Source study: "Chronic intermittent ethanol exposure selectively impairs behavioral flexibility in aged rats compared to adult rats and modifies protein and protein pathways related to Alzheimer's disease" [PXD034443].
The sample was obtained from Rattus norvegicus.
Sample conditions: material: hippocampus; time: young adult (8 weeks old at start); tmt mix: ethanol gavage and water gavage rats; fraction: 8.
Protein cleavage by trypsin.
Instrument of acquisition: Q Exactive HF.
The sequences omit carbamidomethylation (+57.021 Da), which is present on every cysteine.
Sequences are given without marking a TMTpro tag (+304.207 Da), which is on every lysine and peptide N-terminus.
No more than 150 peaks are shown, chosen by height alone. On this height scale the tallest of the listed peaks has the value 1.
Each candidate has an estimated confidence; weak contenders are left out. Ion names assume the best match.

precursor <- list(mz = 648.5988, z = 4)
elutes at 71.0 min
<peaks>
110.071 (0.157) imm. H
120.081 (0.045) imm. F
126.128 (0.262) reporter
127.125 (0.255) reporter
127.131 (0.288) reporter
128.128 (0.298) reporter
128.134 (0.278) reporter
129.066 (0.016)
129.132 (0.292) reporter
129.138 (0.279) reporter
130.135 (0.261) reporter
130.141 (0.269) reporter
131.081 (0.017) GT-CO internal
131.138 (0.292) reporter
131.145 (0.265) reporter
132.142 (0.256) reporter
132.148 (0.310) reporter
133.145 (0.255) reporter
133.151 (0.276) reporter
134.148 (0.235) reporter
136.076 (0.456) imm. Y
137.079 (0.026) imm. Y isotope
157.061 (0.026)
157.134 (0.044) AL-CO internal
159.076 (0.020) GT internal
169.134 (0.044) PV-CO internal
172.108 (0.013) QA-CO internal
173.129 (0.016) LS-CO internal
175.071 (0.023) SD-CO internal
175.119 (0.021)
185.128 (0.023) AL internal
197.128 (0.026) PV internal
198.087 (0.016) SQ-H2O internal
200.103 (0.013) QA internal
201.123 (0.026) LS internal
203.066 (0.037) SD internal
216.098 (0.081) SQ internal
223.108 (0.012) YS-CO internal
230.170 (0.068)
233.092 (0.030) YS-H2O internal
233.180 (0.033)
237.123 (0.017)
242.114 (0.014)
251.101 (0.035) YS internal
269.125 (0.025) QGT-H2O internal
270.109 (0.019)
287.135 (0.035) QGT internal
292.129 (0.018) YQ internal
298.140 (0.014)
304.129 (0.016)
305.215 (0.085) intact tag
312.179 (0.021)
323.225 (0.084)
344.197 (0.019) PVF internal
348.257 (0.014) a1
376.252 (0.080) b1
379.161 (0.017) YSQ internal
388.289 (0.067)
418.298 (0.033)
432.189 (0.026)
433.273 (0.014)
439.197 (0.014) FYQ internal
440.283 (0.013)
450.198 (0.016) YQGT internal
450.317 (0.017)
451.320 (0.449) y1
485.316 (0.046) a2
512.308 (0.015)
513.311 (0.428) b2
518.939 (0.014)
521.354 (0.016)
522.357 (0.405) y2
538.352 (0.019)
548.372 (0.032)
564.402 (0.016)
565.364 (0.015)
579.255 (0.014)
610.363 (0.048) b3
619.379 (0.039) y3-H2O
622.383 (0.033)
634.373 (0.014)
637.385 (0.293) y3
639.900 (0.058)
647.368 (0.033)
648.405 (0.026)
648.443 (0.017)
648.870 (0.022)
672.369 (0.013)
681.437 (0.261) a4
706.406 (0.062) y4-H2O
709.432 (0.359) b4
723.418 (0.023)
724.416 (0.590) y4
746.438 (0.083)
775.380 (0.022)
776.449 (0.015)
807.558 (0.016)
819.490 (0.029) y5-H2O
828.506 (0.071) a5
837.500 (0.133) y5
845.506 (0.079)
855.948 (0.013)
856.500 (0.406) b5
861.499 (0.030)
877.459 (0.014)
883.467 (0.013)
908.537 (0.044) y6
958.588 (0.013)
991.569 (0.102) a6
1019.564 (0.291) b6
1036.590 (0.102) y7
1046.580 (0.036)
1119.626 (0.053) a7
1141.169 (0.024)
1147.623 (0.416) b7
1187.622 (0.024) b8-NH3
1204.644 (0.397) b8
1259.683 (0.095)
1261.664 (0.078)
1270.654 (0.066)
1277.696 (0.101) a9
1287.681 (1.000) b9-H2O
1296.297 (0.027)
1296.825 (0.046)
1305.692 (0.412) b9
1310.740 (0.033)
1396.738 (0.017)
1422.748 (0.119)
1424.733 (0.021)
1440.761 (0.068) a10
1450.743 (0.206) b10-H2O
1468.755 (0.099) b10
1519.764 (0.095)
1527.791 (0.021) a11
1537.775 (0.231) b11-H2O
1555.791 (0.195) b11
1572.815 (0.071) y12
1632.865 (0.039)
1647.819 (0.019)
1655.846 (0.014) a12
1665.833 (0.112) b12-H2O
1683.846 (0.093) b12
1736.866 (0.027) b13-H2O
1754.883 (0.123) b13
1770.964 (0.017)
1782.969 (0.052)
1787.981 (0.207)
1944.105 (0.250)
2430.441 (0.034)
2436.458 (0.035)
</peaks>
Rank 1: AHPVFYQGTYSQALSDAK
ID confidence: 99%
Other candidates: none
Modified residues: only the fixed ones | Molecular formula: C106[13C]14H181N25[15N]4O34 | Monoisotopic mass: 2590.3677 Da | Mass error: -0.6 ppm | Bond coverage: 17 of 17 | Measured neutral mass: 2590.366 Da | Stretches of unproven order: none